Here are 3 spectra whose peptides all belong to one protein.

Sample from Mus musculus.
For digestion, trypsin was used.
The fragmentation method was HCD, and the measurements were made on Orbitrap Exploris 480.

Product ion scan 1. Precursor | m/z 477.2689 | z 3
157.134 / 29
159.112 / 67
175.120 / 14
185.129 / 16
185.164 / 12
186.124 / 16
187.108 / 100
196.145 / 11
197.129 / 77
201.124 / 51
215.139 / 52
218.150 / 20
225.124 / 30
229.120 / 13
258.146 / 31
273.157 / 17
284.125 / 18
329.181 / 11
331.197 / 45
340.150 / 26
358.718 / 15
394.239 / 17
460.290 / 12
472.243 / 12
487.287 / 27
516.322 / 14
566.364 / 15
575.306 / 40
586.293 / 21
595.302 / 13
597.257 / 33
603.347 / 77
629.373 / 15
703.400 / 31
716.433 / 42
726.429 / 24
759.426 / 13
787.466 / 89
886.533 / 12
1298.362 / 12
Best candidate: ELDVSVALSGKPSK
Probability: 0.99
Assigned peaks: y8 = 787.466, y6 = 603.347, a2 = 215.139, y3 = 331.197, y7 = 716.433, int SVA = 258.146, b2-18 = 225.124, y10^2 = 487.287, b3-18 = 340.150, int SGK = 273.157, y8^2 = 394.239, y7^2 = 358.718, y9 = 886.533, int ALSG = 329.181

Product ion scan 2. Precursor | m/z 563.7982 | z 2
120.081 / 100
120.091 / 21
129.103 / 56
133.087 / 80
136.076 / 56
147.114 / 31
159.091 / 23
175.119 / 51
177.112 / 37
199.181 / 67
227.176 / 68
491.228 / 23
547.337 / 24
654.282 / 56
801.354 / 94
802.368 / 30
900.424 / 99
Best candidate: LLVFYNSDR
Probability: 0.99
Assigned peaks: imm F = 120.081, y7 = 900.424, y6 = 801.354, b2 = 227.176, a2 = 199.181, imm Y = 136.076, y5 = 654.282, y1 = 175.119

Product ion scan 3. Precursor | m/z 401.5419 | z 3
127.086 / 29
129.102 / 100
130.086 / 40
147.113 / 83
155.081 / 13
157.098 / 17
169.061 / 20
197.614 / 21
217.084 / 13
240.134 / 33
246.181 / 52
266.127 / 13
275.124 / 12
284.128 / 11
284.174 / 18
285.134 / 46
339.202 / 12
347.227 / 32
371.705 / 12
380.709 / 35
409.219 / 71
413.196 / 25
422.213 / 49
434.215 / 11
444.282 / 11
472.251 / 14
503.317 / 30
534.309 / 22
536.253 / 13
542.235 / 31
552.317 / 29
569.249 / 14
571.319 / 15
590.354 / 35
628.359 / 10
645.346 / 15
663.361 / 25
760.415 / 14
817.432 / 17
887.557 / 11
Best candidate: FHQEASGVTVK
Probability: 0.99
Assigned peaks: y1-18 = 129.102, y1 = 147.113, y2 = 246.181, b2 = 285.134, y1-17 = 130.086, y6 = 590.354, y3 = 347.227, b4 = 542.235, y5 = 503.317, b3 = 413.196

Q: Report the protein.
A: WD repeat- and FYVE domain-containing protein 4 (Wdfy4, E9Q2M9).